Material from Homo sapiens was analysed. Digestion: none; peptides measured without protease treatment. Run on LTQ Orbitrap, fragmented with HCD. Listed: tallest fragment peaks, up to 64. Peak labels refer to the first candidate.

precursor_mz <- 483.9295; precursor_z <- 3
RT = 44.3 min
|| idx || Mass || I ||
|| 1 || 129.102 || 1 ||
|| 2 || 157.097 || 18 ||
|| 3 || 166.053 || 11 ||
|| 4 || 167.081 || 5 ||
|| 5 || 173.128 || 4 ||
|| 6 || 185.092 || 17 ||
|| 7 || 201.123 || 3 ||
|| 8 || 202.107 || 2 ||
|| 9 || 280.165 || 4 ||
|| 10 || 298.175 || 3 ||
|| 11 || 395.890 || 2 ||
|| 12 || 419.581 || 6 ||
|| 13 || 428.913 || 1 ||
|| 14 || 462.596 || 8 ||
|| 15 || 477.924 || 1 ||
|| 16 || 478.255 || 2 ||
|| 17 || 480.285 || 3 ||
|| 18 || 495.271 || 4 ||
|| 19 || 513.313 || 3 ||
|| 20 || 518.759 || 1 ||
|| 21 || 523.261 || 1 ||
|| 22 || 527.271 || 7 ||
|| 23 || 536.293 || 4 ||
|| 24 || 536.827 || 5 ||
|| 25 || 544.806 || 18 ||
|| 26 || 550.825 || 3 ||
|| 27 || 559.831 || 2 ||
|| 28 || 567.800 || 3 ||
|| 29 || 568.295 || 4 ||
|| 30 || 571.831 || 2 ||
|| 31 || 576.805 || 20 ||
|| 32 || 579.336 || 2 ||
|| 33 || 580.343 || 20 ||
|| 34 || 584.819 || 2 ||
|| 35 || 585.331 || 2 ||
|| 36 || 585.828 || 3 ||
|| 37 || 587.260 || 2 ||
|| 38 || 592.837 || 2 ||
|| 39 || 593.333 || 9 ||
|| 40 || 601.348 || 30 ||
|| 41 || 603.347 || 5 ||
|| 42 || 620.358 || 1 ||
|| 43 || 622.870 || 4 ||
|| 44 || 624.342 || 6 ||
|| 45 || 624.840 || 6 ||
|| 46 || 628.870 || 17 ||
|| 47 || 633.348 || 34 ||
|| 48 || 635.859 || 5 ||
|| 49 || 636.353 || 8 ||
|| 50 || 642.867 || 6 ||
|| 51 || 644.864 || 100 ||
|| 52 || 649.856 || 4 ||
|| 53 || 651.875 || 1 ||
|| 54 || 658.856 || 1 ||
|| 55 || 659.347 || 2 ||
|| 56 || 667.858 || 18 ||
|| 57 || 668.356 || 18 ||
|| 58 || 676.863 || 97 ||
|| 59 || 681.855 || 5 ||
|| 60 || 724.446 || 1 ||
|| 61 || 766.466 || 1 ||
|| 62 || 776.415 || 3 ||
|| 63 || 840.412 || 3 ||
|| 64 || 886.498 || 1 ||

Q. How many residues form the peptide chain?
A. A total of 13 residues.

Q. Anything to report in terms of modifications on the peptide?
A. Yes. Modification entry: oxidation on M13.

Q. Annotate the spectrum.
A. 157.097 = a2, 166.053 = y1, 167.081 = b2-H2O, 185.092 = b2, 201.123 = y2-CH4SO, 280.165 = b3-H2O, 298.175 = b3, 462.596 = p-CH4SO^3, 477.924 = p-H2O^3, 478.255 = p-NH3^3, 495.271 = y9-CH4SO^2, 518.759 = y9-NH3^2, 523.261 = y5-CH4SO, 527.271 = y9^2, 544.806 = y10-CH4SO^2, 568.295 = y10-NH3^2, 576.805 = y10^2, 584.819 = b11-NH3^2, 587.260 = y5, 593.333 = b11^2, 601.348 = y11-CH4SO^2, 624.840 = y11-NH3^2, 633.348 = y11^2, 642.867 = b12^2, 644.864 = y12-CH4SO^2, 667.858 = y12-H2O^2, 668.356 = y12-NH3^2, 676.863 = y12^2, 776.415 = y7-CH4SO, 840.412 = y7

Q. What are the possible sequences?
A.
* PSIVGRPRHQGVM(ox)	99%

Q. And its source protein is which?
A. Actin, cytoplasmic 2 (ACTG1, P63261), residues 32 to 44; number of other genes with the same peptide: 5.

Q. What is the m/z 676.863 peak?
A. m/z 676.863 is labelled y12^2, which refers to the last 12 residues (SIVGRPRHQGVM), charge 2+.

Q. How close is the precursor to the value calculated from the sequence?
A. Against the calculated m/z of 483.9296, the error is -0.3 ppm.